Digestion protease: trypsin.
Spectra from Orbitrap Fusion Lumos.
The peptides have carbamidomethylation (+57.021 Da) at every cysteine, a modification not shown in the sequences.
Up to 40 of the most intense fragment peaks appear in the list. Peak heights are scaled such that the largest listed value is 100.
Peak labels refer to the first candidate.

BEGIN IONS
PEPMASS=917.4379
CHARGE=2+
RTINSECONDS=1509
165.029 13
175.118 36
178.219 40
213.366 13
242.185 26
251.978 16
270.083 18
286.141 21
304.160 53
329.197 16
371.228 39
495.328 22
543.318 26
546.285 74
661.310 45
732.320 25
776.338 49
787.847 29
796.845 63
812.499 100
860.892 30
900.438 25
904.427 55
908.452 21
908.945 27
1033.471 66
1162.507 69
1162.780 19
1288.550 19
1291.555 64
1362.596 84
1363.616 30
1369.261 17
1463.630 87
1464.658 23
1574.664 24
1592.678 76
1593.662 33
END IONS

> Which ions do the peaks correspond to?
1463.630: y12, 1362.596: y11, 1592.678: y13, 546.285: y4, 1162.507: y9, 1033.471: y8, 1291.555: y10, 796.845: y13^2, 904.427: y7, 304.160: y2, 776.338: y6, 661.310: y5, 371.228: b3, 175.118: y1, 860.892: y14^2, 787.847: y13-H2O^2, 242.185: b2, 732.320: y12^2, 1574.664: y13-H2O

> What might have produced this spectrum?
LKETAEEEKDDLEER
P(correct): 0.99

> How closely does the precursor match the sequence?
The calculated m/z comes out at 917.4393, for an error of -1.5 ppm.

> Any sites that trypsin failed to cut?
2 skipped, after K2 and K9.